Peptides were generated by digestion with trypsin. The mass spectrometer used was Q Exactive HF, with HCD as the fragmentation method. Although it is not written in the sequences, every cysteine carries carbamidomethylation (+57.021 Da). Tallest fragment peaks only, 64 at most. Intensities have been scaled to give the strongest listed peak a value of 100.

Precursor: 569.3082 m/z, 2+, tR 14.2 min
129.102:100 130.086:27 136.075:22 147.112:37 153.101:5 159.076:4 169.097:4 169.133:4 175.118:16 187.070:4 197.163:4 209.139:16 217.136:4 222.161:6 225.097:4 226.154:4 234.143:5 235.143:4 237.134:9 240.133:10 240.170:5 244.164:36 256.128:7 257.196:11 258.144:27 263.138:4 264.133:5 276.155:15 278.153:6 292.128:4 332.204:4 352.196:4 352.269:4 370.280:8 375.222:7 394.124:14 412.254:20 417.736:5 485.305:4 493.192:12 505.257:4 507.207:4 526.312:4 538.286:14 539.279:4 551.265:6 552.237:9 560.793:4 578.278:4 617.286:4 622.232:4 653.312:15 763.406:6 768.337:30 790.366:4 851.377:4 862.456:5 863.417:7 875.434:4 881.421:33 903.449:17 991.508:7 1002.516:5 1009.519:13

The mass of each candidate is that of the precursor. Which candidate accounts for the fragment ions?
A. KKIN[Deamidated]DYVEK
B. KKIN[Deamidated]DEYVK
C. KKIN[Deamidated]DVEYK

It is A, KKIN[Deamidated]DYVEK. Totals of matched b and y ions: 15 for A, 11 for B and 11 for C.

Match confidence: firm
What each peak is: 129.102: y1-H2O; 130.086: y1-NH3; 136.075: Y immonium; 147.112: y1; 235.143: int YV-CO; 240.170: b2-NH3; 257.196: b2; 258.144: y2-H2O; 263.138: int YV; 276.155: y2; 352.269: b3-H2O; 370.280: b3; 375.222: y3; 394.124: int N[Deamidated]DY; 485.305: b4; 493.192: int N[Deamidated]DYV; 505.257: y8++; 507.207: int IN[Deamidated]DY; 538.286: y4; 560.793: prec-NH3++; 653.312: y5; 763.406: b6; 768.337: y6; 862.456: b7; 863.417: y7-H2O; 881.421: y7; 991.508: b8; 1009.519: y8